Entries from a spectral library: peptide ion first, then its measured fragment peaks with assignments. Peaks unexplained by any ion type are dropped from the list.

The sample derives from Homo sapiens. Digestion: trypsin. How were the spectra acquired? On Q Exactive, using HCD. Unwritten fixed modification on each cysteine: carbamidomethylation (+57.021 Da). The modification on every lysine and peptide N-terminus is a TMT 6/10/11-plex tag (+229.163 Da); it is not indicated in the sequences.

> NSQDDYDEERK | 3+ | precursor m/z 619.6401
[136.076, 28][Y immonium] [230.170, 100][intact tag] [266.692, 18][y2 2+]
[279.097, 5][int. DY] [316.219, 6][a1] [331.214, 40][y3 2+]
[344.213, 24][b1] [376.275, 44][y1] [386.728, 5][y4-H2O 2+]
[395.735, 49][y4 2+] [431.246, 6][b2] [515.351, 16][y2-NH3]
[534.780, 70][y6 2+] [559.303, 15][b3] [592.294, 20][y7 2+]
[613.966, 12][parent-NH3 3+] [644.393, 7][y3-NH3] [674.330, 29][b4]
[789.358, 71][b5] [888.459, 13][y5-NH3] [1067.447, 24][b7]
Confidence: confident

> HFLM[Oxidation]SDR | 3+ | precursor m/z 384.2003
[120.081, 79][F immonium] [158.092, 17][y1-NH3] [175.119, 51][y1]
[230.170, 87][intact tag] [273.120, 8][y2-NH3] [290.146, 3][y2]
[339.234, 29][a1] [360.151, 10][y3-NH3] [367.229, 100][b1]
[377.178, 28][y3] [460.215, 45][y4-CH4SO] [486.305, 8][a2]
[514.299, 28][b2] [524.213, 4][y4] [573.299, 16][y5-CH4SO]
Confidence: confident

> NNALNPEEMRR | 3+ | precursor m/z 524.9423
[175.119, 49][y1] [230.170, 50][intact tag] [231.634, 12][y3 2+]
[296.154, 13][y4 2+] [344.213, 21][b1] [356.145, 10][int. PEE]
[400.689, 17][y6-NH3 2+] [409.203, 21][y6 2+] [430.261, 12][a2]
[445.236, 7][y3-NH3] [458.256, 100][b2] [501.297, 26][a3]
[529.293, 87][b3] [574.276, 14][y4-NH3] [591.306, 6][y4]
[614.382, 8][a4] [642.377, 33][b4] [643.286, 10][int. PEEMR]
[703.320, 9][y5-NH3] [756.422, 27][b5] [800.371, 23][y6-NH3]
[817.397, 8][y6] [914.418, 13][y7-NH3]
Confidence: confident

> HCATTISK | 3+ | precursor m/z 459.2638
[133.043, 15][C(cam) immonium] [184.118, 5][b1 2+] [230.170, 40][intact tag]
[264.133, 35][b2 2+] [299.652, 13][b3 2+] [339.234, 9][a1]
[341.171, 26][b4-H2O 2+] [367.229, 52][b1] [376.275, 24][y1]
[391.694, 6][b5-H2O 2+] [463.308, 100][y2] [499.264, 8][a2]
[527.259, 24][b2] [570.301, 6][a3] [576.392, 24][y3]
[598.297, 13][b3] [677.440, 12][y4] [681.333, 8][b4-H2O]
[699.345, 8][b4] [782.381, 8][b5-H2O] [800.392, 4][b5]
Confidence: confident

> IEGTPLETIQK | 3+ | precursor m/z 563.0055
[183.149, 14][int. PL-CO] [211.144, 10][int. PL] [230.170, 55][intact tag]
[244.157, 5][y2-NH3 2+] [315.259, 8][a1] [340.186, 8][int. PLE]
[343.254, 15][b1] [376.275, 61][y1] [472.297, 16][b2]
[486.325, 9][y2-H2O] [487.307, 28][y2-NH3] [504.334, 91][y2]
[529.318, 20][b3] [602.371, 27][a4] [612.355, 39][b4-H2O]
[617.418, 17][y3] [630.366, 100][b4] [718.466, 13][y4]
[812.509, 11][a6] [829.498, 5][y5-H2O] [840.503, 26][b6]
[847.507, 7][y5] [969.545, 13][b7] [1052.582, 13][b8-H2O]
Confidence: confident

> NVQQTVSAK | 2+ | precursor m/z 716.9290
[230.170, 100][intact tag] [316.218, 19][a1] [344.213, 72][b1]
[376.276, 46][y1] [415.287, 35][a2] [443.281, 38][b2]
[447.313, 25][y2] [534.345, 49][y3] [543.347, 12][a3]
[571.340, 35][b3] [633.412, 14][y4] [699.398, 27][b4]
[708.418, 31][parent-NH3 2+] [734.461, 38][y5] [800.445, 29][b5]
[862.521, 21][y6] [899.514, 17][b6] [990.580, 22][y7]
[1089.648, 12][y8]
Confidence: confident